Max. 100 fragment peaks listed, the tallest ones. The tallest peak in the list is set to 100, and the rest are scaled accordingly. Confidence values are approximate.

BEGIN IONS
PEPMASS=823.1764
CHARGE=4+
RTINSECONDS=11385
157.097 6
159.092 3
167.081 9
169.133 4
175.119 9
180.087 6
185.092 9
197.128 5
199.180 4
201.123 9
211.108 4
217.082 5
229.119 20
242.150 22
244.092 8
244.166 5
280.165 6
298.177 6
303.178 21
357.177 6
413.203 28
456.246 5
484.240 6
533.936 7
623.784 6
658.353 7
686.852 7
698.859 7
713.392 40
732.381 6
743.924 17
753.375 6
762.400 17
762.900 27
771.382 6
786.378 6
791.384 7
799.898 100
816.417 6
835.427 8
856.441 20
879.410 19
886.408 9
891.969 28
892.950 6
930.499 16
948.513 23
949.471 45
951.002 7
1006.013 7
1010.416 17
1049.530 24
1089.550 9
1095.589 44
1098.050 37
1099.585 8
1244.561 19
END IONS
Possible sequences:
1. TAPLHLDSLFPSLDAIPEQYRPDAPIEQR (90%)
Theoretical neutral mass: 3288.6779 Da
Precursor error: -0.4 ppm
Share of listed intensity explained: 67%
Bonds covered: 12 of 28
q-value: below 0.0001
Source protein: Probable glyceraldehyde-3-phosphate dehydrogenase (PA2323, Q9I1F5)
Taxon: Pseudomonas aeruginosa
Observed mass: 3288.676 Da
Stretches of unproven order: T1-S8, D14-A15, P17-E18, Q19-D23, A24-E27
Peaks accounted for: [(175.119, "y1"), (303.178, "y2"), (713.392, "y6"), (686.852, "y11++"), (799.898, "y13++"), (856.441, "y14++"), (949.471, "y16++"), (1006.013, "y17++"), (1049.530, "y18++"), (1098.050, "y19++"), (732.381, "y19+++"), (835.427, "b8"), (948.513, "b9"), (1095.589, "b10"), (791.384, "y13-NH3++"), (1089.550, "y19-NH3++"), (930.499, "b9-H2O"), (242.150, "a3"), (157.097, "int. PS-CO"), (167.081, "int. PS-H2O"), (185.092, "int. PS"), (201.123, "int. SL"), (229.119, "int. LD"), (280.165, "int. PSL-H2O"), (298.177, "int. PSL"), (413.203, "int. PSLD"), (484.240, "int. PSLDA"), (771.382, "int. PEQYRP")]

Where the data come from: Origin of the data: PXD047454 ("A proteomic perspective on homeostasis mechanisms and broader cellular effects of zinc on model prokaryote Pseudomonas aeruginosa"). The sample was taken from Pseudomonas aeruginosa PAO1. Sample details: material: cells; medium: M9 minimal medium; time: 16 h (mid-log phase). The enzyme used for digestion was trypsin. Spectrometer: Q Exactive.